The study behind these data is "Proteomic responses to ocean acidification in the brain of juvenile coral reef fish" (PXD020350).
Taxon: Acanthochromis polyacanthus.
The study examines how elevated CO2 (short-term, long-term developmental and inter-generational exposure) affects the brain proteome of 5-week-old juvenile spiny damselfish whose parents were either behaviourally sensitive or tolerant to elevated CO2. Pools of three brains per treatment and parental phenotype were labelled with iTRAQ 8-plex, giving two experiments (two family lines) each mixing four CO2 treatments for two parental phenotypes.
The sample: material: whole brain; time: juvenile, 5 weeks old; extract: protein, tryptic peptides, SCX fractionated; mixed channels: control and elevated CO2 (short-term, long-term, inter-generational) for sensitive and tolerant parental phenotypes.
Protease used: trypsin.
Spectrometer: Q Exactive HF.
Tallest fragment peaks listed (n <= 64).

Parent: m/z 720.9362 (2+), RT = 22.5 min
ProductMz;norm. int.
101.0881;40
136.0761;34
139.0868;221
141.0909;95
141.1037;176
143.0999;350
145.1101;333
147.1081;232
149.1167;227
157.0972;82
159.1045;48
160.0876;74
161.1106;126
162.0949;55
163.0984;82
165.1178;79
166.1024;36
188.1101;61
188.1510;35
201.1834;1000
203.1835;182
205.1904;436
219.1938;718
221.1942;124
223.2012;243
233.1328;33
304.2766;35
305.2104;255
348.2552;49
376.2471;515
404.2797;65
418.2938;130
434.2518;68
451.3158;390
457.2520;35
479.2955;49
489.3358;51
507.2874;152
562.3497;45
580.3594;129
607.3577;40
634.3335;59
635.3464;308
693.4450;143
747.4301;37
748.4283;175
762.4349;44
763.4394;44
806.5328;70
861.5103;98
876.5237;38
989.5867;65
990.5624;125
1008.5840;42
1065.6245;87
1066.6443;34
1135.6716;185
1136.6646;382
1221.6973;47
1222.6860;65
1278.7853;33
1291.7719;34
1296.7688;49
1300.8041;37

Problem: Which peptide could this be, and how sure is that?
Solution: (itraq8)-AMQIIEK(itraq8) [very high]

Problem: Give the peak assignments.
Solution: cleaved tag 305.2104; a1 348.2552; b1 376.2471; y1 451.3158; a2 479.2955; b2 507.2874; y2-H2O 562.3497; y2 580.3594; a3 607.3577; b3 635.3464; y3 693.4450; b4 748.4283; y4 806.5328; b5 861.5103; b6 990.5624; y6 1065.6245